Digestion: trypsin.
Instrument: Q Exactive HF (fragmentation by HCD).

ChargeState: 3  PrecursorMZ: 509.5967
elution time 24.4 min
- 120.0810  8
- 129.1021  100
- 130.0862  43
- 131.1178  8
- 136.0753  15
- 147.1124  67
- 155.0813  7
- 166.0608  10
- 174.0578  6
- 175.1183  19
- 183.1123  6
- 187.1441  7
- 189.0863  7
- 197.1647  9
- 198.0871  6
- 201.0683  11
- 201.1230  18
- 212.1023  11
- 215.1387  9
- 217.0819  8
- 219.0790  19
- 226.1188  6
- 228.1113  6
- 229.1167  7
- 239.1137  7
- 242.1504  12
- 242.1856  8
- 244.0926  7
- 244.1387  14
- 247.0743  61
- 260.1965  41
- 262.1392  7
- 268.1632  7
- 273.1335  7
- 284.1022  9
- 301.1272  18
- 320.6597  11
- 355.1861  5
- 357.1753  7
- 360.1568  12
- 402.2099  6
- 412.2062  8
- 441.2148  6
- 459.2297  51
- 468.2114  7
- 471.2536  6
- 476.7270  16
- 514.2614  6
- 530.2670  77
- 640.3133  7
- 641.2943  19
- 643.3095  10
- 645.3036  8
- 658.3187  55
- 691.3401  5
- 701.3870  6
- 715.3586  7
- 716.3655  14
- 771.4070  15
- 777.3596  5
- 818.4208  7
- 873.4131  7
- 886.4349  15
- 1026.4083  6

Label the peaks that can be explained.
129.1021 (y1-H2O); 130.0862 (y1-NH3); 147.1124 (y1); 242.1856 (b2); 260.1965 (y2); 355.1861 (b6++); 357.1753 (int(NEL)); 412.2062 (b7++); 468.2114 (b8-NH3++); 471.2536 (b4); 476.7270 (b8++); 643.3095 (y11++); 818.4208 (y7)

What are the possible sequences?
KLNDTHNELSDIK (prob. 99%)

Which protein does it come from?
Testis-specific gene 10 protein (Tsga10, Q6NY15), residues 374 to 386.

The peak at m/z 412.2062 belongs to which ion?
The peak at m/z 412.2062 is b7++: the first 7 residues (KLNDTHN), charge 2+.

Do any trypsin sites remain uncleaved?
The chain stayed uncut after K1, which makes 1.